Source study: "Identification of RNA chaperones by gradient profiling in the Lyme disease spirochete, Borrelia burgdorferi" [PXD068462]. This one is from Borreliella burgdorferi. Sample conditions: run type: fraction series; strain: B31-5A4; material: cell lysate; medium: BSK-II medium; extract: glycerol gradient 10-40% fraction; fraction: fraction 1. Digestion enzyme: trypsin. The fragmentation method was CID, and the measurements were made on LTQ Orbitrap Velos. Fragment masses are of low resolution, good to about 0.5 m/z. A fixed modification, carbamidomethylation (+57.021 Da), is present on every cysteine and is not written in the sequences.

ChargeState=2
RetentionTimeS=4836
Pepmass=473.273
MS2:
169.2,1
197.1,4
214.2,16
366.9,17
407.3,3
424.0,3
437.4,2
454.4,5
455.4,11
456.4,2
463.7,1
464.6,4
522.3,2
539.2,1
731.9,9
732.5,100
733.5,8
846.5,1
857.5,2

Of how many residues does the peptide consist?
8 residues.

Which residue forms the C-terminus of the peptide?
The residue is lysine (K).

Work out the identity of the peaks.
732.5 y6, 366.9 y6++, 846.5 y7, 424.0 y7++, 214.2 b2, 539.2 b5, 197.1 b2-NH3, 733.5 y6 13C

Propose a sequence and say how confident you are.
VNPLDFLK
Confidence in the match: near certain, 99%
Could also be: nothing close

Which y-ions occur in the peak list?
y6 and y7.

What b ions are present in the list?
b2 and b5.

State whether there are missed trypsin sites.
None.